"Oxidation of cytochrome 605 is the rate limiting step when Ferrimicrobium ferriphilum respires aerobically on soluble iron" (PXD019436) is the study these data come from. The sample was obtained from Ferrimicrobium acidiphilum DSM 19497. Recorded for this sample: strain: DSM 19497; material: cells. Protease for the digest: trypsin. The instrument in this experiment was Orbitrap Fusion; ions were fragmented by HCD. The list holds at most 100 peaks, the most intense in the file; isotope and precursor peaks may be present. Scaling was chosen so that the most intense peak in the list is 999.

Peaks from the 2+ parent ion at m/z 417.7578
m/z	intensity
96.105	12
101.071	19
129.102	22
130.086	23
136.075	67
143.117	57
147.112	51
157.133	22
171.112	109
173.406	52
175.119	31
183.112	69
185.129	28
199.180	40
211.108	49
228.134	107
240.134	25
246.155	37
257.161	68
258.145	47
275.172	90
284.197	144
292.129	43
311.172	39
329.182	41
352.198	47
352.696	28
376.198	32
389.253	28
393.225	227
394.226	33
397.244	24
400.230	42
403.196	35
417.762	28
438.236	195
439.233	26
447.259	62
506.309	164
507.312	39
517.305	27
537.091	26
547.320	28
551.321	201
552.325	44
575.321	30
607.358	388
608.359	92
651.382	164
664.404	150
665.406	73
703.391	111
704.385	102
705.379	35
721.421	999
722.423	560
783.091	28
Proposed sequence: IGLLYQK
Confidence: very strong
Modified residues: none
Chemical formula: C40H67N9O10
Precursor error: -0.1 ppm
Matched intensity: 58%
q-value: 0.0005
Organism: Ferrimicrobium acidiphilum
Neutral mass: 833.501 Da
Stretches of unproven order: none
Peak identities: imm Q = 101.07 | y1-H2O = 129.10 | y1-NH3 = 130.09 | imm Y = 136.08 | a2 = 143.12 | y1 = 147.11 | b2 = 171.11 | y2-H2O = 257.16 | y2-NH3 = 258.15 | y2 = 275.17 | b3 = 284.20 | internal-YQ = 292.13 | y3 = 438.24 | internal-GLLY = 447.26 | y4 = 551.32 | y4 isotope = 552.33 | y5 = 664.40 | y5 isotope = 665.41 | y6-NH3 = 704.39 | y6 = 721.42 | y6 isotope = 722.42
Probably mixed in: LNTLFAR/2 at m/z 417.75, with y1 = 175.12 | b2 = 228.13 | y2 = 246.16 | b3 = 329.18 | y3 = 393.23 | y4 = 506.31 | y5 = 607.36